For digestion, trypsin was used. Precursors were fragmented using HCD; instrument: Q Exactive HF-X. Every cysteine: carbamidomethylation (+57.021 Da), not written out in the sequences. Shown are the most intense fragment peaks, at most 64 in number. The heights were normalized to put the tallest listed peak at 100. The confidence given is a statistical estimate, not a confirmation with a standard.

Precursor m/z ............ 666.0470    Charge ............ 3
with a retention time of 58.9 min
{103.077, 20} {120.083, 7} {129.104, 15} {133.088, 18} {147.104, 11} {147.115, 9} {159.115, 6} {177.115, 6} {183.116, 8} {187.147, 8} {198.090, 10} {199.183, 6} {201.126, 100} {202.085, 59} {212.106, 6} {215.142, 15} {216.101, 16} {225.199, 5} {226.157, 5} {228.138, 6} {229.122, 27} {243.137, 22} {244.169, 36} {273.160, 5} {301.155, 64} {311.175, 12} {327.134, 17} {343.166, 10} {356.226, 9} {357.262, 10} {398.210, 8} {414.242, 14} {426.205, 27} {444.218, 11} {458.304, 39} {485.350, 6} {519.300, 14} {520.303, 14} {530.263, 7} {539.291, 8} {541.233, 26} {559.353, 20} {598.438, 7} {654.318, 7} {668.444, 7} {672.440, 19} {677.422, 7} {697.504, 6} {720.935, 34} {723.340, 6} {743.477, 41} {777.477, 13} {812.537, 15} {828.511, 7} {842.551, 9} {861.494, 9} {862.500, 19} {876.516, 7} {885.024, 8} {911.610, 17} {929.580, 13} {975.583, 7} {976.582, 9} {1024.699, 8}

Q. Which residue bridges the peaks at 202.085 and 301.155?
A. Subtraction gives 99.070, which matches the residue mass of valine (V) (99.068).

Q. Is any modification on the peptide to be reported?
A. No modifications to list.

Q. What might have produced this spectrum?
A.
* SNVLPNDVDLSVALTPTLK [99%]

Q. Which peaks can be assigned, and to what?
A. 147.115 is y1 +K | 458.304 is y4 +PTL | 559.353 is y5 +T | 672.440 is y6 +L | 743.477 is y7 +A | 842.551 is y8 +V | 929.580 is y9 +S | 202.085 is b2 +SN | 301.155 is b3 +V | 414.242 is b4 +L | 129.104 is y1-H2O | 723.340 is b7-NH3 | 273.160 is a3 | 327.134 is int PND | 426.205 is int PNDV | 541.233 is int PNDVD | 654.318 is int PNDVDL

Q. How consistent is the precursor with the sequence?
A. The m/z calculates to 666.0369, so the error is +15.2 ppm.

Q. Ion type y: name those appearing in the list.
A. y1, y4, y5, y6, y7, y8 and y9.

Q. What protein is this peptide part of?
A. Inosine-5'-monophosphate dehydrogenase (guaB, A0A1D2KFH5, Brochothrix thermosphacta), residues 23 to 41.

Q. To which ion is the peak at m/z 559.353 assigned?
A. That peak, m/z 559.353, is y5: the last 5 residues (TPTLK), charge 1+.